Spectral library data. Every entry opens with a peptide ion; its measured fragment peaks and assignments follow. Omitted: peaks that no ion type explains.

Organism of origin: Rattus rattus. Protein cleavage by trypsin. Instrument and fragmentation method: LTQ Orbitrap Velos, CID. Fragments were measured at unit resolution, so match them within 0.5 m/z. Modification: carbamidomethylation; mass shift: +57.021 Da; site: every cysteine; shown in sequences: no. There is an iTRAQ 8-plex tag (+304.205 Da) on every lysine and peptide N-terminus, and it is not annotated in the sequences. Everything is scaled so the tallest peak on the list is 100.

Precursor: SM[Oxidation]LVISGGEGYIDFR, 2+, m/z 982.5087
322.28[100] y2
392.32[13] b1
420.34[15] y3-NH3
652.47[18] b3
751.59[36] b4
770.55[39] y6
771.49[13] y6 isotope
864.67[30] b5
865.66[10] b5 isotope
956.33[17] y8
1013.59[34] y9
1014.65[19] y9 isotope
1100.58[90] y10
1101.60[43] y10 isotope
1194.70[17] b9
1213.65[71] y11
1214.66[38] y11 isotope
1312.68[36] y12
1313.70[21] y12 isotope
1425.76[19] y13
1426.76[12] y13 isotope
1642.82[73] b13
1643.82[61] b13 isotope
Confidence in the match: 99%

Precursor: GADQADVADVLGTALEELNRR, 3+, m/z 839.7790
344.48[6] y5++
362.32[10] b1
433.32[10] b2
541.36[6] y4-NH3
548.29[42] b3
549.32[9] b3 isotope
558.36[8] y4
580.18[12] y10++
623.97[8] b10++
670.49[8] y5-NH3
686.20[100] y12++
747.50[9] b5
799.51[10] y6-NH3
862.53[51] b6
863.52[15] b6 isotope
912.62[11] y17-H2O++ or y7-NH3
921.53[6] y17++
961.57[8] b7
983.59[10] y8-NH3
984.60[8] y8-NH3 isotope
985.86[54] y18++
1032.60[8] b8
1043.00[10] y19++
1078.78[9] y20++
1084.67[8] y9-NH3
1141.61[22] y10-NH3
1142.63[14] y10-NH3 isotope
1147.58[34] b9
1148.71[21] b9 isotope
1172.36[7] b20++
1246.57[6] b10
1254.72[9] y11-NH3
1255.65[6] y11-NH3 isotope
1370.78[9] y12
Confidence in the match: 99%

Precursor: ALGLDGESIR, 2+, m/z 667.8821
348.39[4] a1
358.32[3] y3-NH3
375.40[25] y3
376.35[52] b1
377.45[5] b1 isotope
461.46[7] a2
489.38[21] b2
490.47[3] b2 isotope
543.28[3] y5-H2O
544.34[4] y5-NH3
546.38[16] b3
547.41[3] b3 isotope
561.30[100] y5
562.33[20] y5 isotope
631.50[8] a4
676.47[8] y6
677.39[5] y6 isotope
774.55[61] b5
775.53[16] b5 isotope
789.52[10] y7
790.48[4] y7 isotope
831.67[3] b6
846.52[49] y8
847.54[15] y8 isotope
959.60[51] y9
1047.61[4] b8
1142.71[3] b9-H2O
Confidence in the match: 99%